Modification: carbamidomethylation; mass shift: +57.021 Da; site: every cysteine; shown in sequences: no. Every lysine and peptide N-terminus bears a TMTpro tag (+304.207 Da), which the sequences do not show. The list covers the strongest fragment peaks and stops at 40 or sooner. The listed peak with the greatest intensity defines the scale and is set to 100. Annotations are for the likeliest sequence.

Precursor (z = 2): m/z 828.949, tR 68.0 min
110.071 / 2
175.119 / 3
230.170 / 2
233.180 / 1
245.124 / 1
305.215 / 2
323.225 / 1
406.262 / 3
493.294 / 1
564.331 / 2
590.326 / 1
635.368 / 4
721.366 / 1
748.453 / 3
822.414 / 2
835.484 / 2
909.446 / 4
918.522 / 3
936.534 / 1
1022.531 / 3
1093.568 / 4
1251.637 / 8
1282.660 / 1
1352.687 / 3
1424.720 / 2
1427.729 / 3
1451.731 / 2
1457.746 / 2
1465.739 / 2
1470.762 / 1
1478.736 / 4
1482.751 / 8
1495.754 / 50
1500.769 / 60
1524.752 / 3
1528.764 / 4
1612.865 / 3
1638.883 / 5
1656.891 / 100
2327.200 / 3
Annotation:
1656.891	prec
1251.637	y(13)
635.368	b(4)
1093.568	y(11)
909.446	y(9)
175.119	y(1)
1022.531	y(10)
918.522	b(7)-H2O
748.453	b(5)
406.262	b(1)
564.331	b(3)
835.484	b(6)
305.215	tag ion
822.414	y(8)
936.534	b(7)
1282.660	b(11)
493.294	b(2)
721.366	y(7)
245.124	y(2)-NH3
590.326	y(6)
Call: TSAALSTMGSAISR
Estimated confidence: 99%
Chemical formula: C62[13C]7H122N18[15N]2O24S | Calculated mass: 1655.8837 Da | Bond coverage: 10 of 13 | Protein: Tumor protein D54 (Tpd52l2, Q6PCT3) | Organism: Rattus norvegicus | Observed mass: 1655.883 Da | Order taken from the database: G9-A11, I12-S13

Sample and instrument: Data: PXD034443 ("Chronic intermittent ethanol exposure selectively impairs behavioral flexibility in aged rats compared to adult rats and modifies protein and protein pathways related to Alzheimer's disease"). The material is from Rattus norvegicus. The sample: material: hippocampus; time: young adult (8 weeks old at start); tmt mix: ethanol gavage and water gavage rats; fraction: 7. The sample was digested using trypsin. Spectrometer: Q Exactive HF.